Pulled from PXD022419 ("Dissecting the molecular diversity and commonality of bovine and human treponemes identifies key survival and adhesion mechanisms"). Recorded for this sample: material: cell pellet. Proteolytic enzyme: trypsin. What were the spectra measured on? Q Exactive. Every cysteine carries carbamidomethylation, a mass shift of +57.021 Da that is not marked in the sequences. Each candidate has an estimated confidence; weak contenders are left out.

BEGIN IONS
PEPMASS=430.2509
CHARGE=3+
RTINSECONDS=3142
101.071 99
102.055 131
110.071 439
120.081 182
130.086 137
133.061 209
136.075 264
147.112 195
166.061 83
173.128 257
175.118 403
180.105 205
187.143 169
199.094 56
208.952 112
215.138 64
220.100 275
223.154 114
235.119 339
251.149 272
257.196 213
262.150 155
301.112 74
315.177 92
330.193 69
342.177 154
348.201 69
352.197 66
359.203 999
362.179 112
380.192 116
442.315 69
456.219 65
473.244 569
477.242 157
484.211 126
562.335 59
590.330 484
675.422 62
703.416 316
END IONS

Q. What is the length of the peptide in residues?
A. It contains 11 residues.

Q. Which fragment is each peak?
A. 175.118 = y1 | 262.150 = y2 | 359.203 = y3 | 180.105 = y3^2+ | 473.244 = y4 | 348.201 = b3 | 590.330 = b5 | 703.416 = b6 | 342.177 = y3-17 | 456.219 = y4-17 | 330.193 = b3-18 | 562.335 = a5 | 223.154 = HL-28 internal | 235.119 = PH internal | 251.149 = HL internal | 362.179 = HLE-18 internal | 380.192 = HLE internal | 477.242 = PHLE internal | 102.055 = imm E | 110.071 = imm H

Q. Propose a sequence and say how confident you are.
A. LPHLELLNPSR
Assignment confidence: 0.99

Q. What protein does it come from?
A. Bacterial surface antigen (D15) domain-containing protein (HMPREF9195_01958, A0AA87NLP9, Treponema medium), residues 578 to 588.

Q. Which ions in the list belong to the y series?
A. y1, y2, y3 and y4.